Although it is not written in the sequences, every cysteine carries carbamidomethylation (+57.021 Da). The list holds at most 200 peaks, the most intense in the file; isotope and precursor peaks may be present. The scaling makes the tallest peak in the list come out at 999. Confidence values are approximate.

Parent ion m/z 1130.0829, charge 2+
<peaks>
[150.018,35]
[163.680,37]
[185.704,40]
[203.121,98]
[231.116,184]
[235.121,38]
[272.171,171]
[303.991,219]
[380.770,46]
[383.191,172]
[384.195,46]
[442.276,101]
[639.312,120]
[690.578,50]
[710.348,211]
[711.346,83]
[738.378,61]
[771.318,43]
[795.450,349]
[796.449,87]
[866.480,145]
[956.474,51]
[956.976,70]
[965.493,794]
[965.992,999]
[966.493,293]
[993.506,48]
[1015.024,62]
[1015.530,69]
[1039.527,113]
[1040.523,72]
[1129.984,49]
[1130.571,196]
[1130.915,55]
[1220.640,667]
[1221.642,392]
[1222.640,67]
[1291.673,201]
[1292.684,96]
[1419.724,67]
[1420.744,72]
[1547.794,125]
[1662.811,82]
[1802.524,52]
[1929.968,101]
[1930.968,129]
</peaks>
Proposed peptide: MVVPGLDGAQAPQEAPQQGLPR (prob. 99%)
Molecular formula: C97H159N29O31S; Explained intensity: 80%; Backbone bonds with an ion: 11 of 21; Protein: Fatty acid synthase (FASN, Q71SP7); Residues: 1163-1184; Protein's organism: Bos taurus; Precursor neutral mass: 2258.151 Da; Order not fixed by the main ion series: M1-V2, P4-L6, G8-A9, P12-E14, P16-Q18, G19-L20, P21-R22
Fragment annotation: [(272.17, "y2"), (442.28, "y4"), (795.45, "y7"), (866.48, "y8"), (1220.64, "y11"), (1291.67, "y12"), (1419.72, "y13"), (1547.79, "y15"), (1662.81, "y16"), (1929.97, "y19"), (965.49, "y19^2+"), (1015.02, "y20^2+"), (231.12, "b2"), (1039.53, "b11"), (956.47, "y19-H2O^2+"), (956.98, "y19-NH3^2+"), (203.12, "a2"), (383.19, "int. PGLD"), (384.20, "int. PGLD M+1"), (796.45, "y7 M+1"), (965.99, "y19^2+ M+1"), (966.49, "y19^2+ M+2"), (1015.53, "y20^2+ M+1"), (1040.52, "b11 M+1"), (1221.64, "y11 M+1"), (1222.64, "y11 M+2"), (1292.68, "y12 M+1"), (1930.97, "y19 M+1")]

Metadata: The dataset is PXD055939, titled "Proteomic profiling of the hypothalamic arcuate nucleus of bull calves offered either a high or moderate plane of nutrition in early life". organism=Bos taurus. Experimental condition: material: hypothalamic arcuate nucleus. Digestion of the proteins employed trypsin. Setup: Q Exactive HF, HCD.